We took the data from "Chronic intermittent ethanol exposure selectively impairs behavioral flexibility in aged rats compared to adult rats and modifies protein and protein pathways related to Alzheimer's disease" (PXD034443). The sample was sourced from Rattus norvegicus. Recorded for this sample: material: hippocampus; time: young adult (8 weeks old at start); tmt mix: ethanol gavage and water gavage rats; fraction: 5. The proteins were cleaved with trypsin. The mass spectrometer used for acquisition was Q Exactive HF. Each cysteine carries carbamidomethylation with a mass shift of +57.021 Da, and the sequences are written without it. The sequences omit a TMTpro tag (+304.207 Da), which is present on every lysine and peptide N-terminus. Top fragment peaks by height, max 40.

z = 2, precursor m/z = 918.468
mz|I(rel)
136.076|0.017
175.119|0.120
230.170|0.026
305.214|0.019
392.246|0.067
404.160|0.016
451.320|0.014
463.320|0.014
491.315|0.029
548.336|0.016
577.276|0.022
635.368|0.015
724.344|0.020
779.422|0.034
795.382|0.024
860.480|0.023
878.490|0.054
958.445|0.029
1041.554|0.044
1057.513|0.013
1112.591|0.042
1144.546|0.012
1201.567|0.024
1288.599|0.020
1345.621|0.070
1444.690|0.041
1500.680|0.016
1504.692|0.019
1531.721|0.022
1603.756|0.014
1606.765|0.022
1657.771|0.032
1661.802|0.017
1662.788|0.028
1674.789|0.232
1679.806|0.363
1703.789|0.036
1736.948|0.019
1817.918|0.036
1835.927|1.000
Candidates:
1. SVGSGSVYAFGVMDR (firm, 99%)
Mods: only the fixed ones
Elemental formula: C74[13C]7H127N19[15N]2O25S
Intensity explained: 67%
Bond coverage: 11 of 14
Source protein: Proteasome subunit beta type-5 (Psmb5, P28075)
Observed mass: 1834.921 Da
Specificity: one end was not made by the enzyme
Fragment assignments:
136.08	Imm-Y
175.12	y1
305.21	intact tag
392.25	b1
404.16	y3-NH3
463.32	a2
491.32	b2
548.34	b3
577.28	y5
635.37	b4
724.34	y6
779.42	b6
795.38	y7
860.48	b7-H2O
878.49	b7
958.45	y8
1041.55	b8
1057.51	y9
1112.59	b9
1144.55	y10
1201.57	y11
1288.60	y12
1345.62	y13
1444.69	y14
1661.80	b14
1835.93	parent